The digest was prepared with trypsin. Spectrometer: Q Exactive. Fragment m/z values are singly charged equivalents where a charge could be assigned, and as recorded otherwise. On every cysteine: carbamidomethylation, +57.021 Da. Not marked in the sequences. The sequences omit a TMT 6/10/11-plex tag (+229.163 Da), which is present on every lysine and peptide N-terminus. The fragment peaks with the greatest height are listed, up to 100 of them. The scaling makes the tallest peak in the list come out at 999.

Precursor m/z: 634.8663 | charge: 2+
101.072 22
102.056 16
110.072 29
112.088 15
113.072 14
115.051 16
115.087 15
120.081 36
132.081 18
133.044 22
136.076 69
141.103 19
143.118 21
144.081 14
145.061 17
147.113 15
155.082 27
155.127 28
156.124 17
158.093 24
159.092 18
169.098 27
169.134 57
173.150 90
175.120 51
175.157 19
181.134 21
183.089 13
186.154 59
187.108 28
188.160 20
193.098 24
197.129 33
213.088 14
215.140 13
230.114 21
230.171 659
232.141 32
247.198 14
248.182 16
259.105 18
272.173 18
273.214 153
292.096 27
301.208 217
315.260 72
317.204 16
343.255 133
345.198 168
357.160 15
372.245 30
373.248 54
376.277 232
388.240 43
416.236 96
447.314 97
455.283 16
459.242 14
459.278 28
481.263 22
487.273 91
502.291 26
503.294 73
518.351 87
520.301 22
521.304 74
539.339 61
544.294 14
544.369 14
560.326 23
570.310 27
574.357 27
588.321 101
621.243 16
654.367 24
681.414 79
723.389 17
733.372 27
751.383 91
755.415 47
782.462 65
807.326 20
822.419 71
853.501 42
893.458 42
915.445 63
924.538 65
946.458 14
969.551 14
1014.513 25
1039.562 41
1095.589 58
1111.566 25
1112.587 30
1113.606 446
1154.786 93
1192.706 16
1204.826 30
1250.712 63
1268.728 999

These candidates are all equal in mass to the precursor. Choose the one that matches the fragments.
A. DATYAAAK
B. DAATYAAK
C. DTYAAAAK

Answer B: DAATYAAK. Matching the b and y ions to the spectrum gives 10 for A, 14 for B and 8 for C.

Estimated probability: 99%
Fragment assignments:
- y1 +K, 376.277
- y2 +A, 447.314
- y3 +A, 518.351
- y4 +Y, 681.414
- y5 +T, 782.462
- y6 +A, 853.501
- y7 +A, 924.538
- b1 +D, 345.198
- b2 +A, 416.236
- b3 +A, 487.273
- b4 +T, 588.321
- b5 +Y, 751.383
- b6 +A, 822.419
- b7 +A, 893.458
- b4-H2O, 570.310
- b5-H2O, 733.372
- a1, 317.204
- a2, 388.240
- a3, 459.278
- a4, 560.326
- a5, 723.389
- parent, 1268.728
- immonium Y, 136.076
- tag ion, 230.171